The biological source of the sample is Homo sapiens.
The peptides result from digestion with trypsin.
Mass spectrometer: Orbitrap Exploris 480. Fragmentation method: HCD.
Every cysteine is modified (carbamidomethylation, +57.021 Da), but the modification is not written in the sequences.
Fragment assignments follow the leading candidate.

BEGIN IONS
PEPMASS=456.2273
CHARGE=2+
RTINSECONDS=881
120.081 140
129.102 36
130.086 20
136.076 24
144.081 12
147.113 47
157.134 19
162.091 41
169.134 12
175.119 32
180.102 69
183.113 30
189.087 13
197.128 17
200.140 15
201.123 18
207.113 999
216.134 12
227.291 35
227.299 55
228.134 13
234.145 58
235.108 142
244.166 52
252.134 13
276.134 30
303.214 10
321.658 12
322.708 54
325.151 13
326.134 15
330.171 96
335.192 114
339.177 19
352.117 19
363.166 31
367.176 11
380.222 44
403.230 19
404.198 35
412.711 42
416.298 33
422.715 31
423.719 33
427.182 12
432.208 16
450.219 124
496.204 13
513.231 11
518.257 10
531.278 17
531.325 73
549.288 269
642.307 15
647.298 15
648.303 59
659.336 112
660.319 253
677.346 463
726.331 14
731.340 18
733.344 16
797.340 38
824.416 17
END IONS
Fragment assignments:
m/z 147.113: y1 +K
m/z 234.145: y2 +S
m/z 335.192: y3 +T
m/z 450.219: y4 +D
m/z 549.288: y5 +V
m/z 677.346: y6 +Q
m/z 339.177: y6(2+)
m/z 824.416: y7 +F
m/z 412.711: y7(2+)
m/z 235.108: b2 +SF
m/z 363.166: b3 +Q
m/z 129.102: y1-18
m/z 130.086: y1-17
m/z 216.134: y2-18
m/z 432.208: y4-18
m/z 531.278: y5-18
m/z 659.336: y6-18
m/z 660.319: y6-17
m/z 330.171: y6-18(2+)
m/z 404.198: y7-17(2+)
m/z 207.113: a2
m/z 189.087: int TS
m/z 200.140: int QV-28
m/z 228.134: int QV
m/z 276.134: int FQ
m/z 120.081: immonium F
Best match: SFQVDTSK, secure, 99%
PTMs: none | Elemental formula: C39H62N10O15 | Calculated mass: 910.4396 Da | Mass error: +0.5 ppm | Matched intensity: 75% | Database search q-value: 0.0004 | Source protein: Filamin-A (FLNA, P21333) | Location: 1470-1477 | Taxon: Homo sapiens | Measured neutral mass: 910.440 Da | Peptide ends: one end was not made by the enzyme